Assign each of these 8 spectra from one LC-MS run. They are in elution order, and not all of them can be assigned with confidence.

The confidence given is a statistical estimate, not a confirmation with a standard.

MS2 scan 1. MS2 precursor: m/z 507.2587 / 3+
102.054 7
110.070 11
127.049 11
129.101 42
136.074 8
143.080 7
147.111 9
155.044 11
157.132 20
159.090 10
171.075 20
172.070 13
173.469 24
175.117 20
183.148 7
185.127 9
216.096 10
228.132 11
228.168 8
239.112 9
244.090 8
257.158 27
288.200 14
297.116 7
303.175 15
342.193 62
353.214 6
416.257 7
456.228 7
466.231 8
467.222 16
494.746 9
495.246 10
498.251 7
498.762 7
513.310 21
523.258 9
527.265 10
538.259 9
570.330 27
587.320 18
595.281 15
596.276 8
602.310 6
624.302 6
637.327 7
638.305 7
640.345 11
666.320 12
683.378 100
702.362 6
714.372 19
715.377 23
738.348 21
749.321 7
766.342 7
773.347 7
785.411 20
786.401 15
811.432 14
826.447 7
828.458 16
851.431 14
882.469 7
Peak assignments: [(175.117, "y1"), (303.175, "y3"), (416.257, "y4"), (513.310, "y5"), (257.158, "y5++"), (570.330, "y6"), (683.378, "y7"), (342.193, "y7++"), (811.432, "y9"), (882.469, "y10"), (172.070, "b2"), (766.342, "b10"), (155.044, "b2-NH3"), (749.321, "b10-NH3"), (738.348, "a10"), (467.222, "int. P[+15.9949]GPAGA")]
Possible sequences:
1. GNP[+15.9949]GPAGAAGAP[+15.9949]GPIGAR: 65%

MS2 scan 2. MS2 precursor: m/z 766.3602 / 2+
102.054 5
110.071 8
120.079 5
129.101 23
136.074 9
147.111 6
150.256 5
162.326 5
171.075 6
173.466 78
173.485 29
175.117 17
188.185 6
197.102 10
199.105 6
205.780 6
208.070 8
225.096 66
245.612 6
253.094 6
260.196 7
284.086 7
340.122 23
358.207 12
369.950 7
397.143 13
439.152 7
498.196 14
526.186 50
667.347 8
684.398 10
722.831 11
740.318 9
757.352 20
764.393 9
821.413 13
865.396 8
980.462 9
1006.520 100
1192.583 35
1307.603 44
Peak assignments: [(175.117, "y1"), (1006.520, "y9"), (1192.583, "y11"), (1307.603, "y12"), (722.831, "y13++"), (225.096, "b2"), (340.122, "b3"), (397.143, "b4"), (526.186, "b5"), (197.102, "a2"), (757.352, "p-H2O++"), (199.105, "int. PT"), (439.152, "int. HN[+0.9840]GE"), (102.054, "immonium E"), (110.071, "immonium H"), (136.074, "immonium Y")]
Possible sequences:
1. SHN[+0.9840]GEPTYNVSIGR: 90%
Modifications: deamidation on N3
Formula: C64H98N20O24
Calculated mass: 1530.7063 Da
Backbone bonds with an ion: 6 of 13
Taxon: Labeo rohita

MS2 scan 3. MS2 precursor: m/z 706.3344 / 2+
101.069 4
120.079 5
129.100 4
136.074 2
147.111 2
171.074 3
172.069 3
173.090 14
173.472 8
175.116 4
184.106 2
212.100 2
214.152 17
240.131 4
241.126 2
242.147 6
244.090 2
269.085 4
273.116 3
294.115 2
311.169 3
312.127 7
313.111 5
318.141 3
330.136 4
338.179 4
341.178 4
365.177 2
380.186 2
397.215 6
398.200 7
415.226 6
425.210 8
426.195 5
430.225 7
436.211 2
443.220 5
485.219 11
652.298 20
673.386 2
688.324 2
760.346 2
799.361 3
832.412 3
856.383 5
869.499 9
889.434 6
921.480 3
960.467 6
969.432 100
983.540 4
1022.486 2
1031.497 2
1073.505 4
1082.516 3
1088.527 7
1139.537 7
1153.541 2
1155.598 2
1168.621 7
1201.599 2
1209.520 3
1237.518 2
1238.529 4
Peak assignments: [(175.116, "y1"), (652.298, "y6"), (799.361, "y7"), (856.383, "y8"), (969.432, "y9"), (485.219, "y9++"), (1082.516, "y10"), (1139.537, "y11"), (172.069, "b2"), (273.116, "b3"), (330.136, "b4"), (443.220, "b5"), (760.346, "b8"), (312.127, "b4-H2O"), (313.111, "b4-NH3"), (425.210, "b5-H2O"), (426.195, "b5-NH3"), (415.226, "a5"), (171.074, "int. P[+15.9949]G"), (318.141, "int. P[+15.9949]GF"), (341.178, "int. GLP[+15.9949]G"), (120.079, "immonium F"), (136.074, "immonium Y")]
Possible sequences:
1. GNTGLP[+15.9949]GFP[+15.9949]GSYGR: 75%

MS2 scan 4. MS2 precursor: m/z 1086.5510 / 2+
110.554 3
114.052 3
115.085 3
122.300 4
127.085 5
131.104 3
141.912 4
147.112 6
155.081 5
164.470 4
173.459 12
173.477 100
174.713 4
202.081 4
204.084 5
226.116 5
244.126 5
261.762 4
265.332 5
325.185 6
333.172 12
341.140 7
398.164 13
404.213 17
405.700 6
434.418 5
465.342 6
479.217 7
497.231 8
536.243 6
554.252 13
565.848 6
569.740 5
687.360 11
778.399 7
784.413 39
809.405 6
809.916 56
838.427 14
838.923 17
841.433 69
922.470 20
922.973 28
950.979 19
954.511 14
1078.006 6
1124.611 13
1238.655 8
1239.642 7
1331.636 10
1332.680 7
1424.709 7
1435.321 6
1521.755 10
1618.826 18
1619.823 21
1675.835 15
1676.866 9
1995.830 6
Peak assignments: [(147.112, "y1"), (333.172, "y3"), (404.213, "y4"), (687.360, "y7"), (784.413, "y8"), (841.433, "y9"), (954.511, "y10"), (1124.611, "y12"), (1238.655, "y13"), (1424.709, "y15"), (1521.755, "y16"), (1618.826, "y17"), (809.916, "y17++"), (1675.835, "y18"), (838.427, "y18++"), (922.470, "y20++"), (950.979, "y21++"), (497.231, "b6"), (554.252, "b7"), (1331.636, "b15"), (479.217, "b6-H2O"), (536.243, "b7-H2O"), (244.126, "a3"), (127.085, "int. GP-CO"), (155.081, "int. GP"), (226.116, "int. GPA"), (325.185, "int. VGPA"), (398.164, "int. PGEN"), (838.923, "y18++ isotope"), (922.973, "y20++ isotope"), (1619.823, "y17 isotope")]
Possible sequences:
1. GDVGPAGPPGENGLIGPP[+15.9949]GLAGEK: 70%

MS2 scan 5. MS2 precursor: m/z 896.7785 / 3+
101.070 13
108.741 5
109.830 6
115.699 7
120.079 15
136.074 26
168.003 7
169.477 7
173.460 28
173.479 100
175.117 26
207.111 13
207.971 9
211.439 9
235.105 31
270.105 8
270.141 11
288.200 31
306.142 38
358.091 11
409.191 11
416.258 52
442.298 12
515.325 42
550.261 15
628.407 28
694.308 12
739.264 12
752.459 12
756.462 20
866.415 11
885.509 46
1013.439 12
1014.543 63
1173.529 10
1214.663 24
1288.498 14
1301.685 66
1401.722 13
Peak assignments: [(175.117, "y1"), (288.200, "y2"), (416.258, "y3"), (515.325, "y4"), (628.407, "y5"), (756.462, "y6"), (885.509, "y7"), (1014.543, "y8"), (1214.663, "y10"), (1301.685, "y11"), (235.105, "b2"), (306.142, "b3"), (550.261, "b5"), (207.111, "a2"), (101.070, "immonium Q"), (136.074, "immonium Y")]
Possible sequences:
1. YAAMLNGYQM[+15.9949]QVSSLEEQLVQLR selected as M+1: 85%
2. YAAMLN[+0.9840]GYQM[+15.9949]QVSSLEEQLVQLR: 10%
The extra dalton could be deamidation or an isotope peak.
Modifications: oxidation on M10
Formula: C116H187N31O38S2
Calculated mass: 2686.3095 Da
Backbone bonds with an ion: 13 of 22
Taxon: Labeo rohita

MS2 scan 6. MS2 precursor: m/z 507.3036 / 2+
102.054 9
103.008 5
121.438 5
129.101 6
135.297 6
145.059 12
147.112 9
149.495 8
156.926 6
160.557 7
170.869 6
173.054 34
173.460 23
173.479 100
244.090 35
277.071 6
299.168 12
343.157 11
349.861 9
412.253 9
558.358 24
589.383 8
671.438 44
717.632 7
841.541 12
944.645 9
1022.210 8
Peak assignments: [(147.112, "y1"), (558.358, "y5"), (671.438, "y6"), (841.541, "y8"), (173.054, "b1"), (244.090, "b2"), (343.157, "b3"), (129.101, "y1-H2O"), (145.059, "a1"), (299.168, "int. LAN"), (412.253, "int. LANL"), (102.054, "immonium E")]
Possible sequences:
1. [+43.0058]-EAVLANLLK: 90%
Modifications: carbamylation on the N-terminus
Formula: C45H80N12O14
Calculated mass: 1012.5917 Da
Backbone bonds with an ion: 5 of 8
Taxon: Labeo rohita

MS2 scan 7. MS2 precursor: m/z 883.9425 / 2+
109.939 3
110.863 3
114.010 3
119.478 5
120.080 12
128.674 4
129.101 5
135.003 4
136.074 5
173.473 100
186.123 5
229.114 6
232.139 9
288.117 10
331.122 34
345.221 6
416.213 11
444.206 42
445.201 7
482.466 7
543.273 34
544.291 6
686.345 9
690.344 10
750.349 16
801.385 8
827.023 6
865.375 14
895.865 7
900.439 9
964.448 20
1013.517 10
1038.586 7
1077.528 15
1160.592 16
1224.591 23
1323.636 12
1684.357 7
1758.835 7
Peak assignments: [(232.139, "y2"), (345.221, "y3"), (750.349, "y7"), (865.375, "y8"), (964.448, "y9"), (1077.528, "y10"), (1224.591, "y11"), (331.122, "b3"), (444.206, "b4"), (543.273, "b5"), (690.344, "b6"), (1160.592, "y11-CH4SO"), (416.213, "a4"), (120.080, "immonium F")]
Possible sequences:
1. [+43.0058]-TADIVFLVDGSM[+15.9949]NLGR: 90%
Modifications: carbamylation on the N-terminus and oxidation on M12
Formula: C75H123N21O26S
Calculated mass: 1765.8669 Da
Backbone bonds with an ion: 9 of 15

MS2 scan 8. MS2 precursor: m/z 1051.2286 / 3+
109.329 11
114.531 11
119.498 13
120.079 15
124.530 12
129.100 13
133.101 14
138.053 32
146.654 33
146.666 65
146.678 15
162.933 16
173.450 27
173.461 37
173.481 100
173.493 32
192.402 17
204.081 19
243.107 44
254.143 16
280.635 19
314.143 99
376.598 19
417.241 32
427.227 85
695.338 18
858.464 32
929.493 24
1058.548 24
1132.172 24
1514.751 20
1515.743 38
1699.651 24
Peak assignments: [(417.241, "y3"), (858.464, "y8"), (929.493, "y9"), (1058.548, "y10"), (1514.751, "y15"), (243.107, "b2"), (314.143, "b3"), (427.227, "b4")]
Possible sequences:
1. [+43.0058]-QAAIISAAGDSQAALLIANSLAEAGDGLVELR: 40%

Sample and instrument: The sample is from Labeo rohita. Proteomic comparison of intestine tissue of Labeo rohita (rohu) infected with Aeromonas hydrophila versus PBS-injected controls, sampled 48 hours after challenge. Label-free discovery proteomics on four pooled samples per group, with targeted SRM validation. Peptides were generated by digestion with trypsin. MS instrument: Orbitrap Fusion | fragmentation: HCD.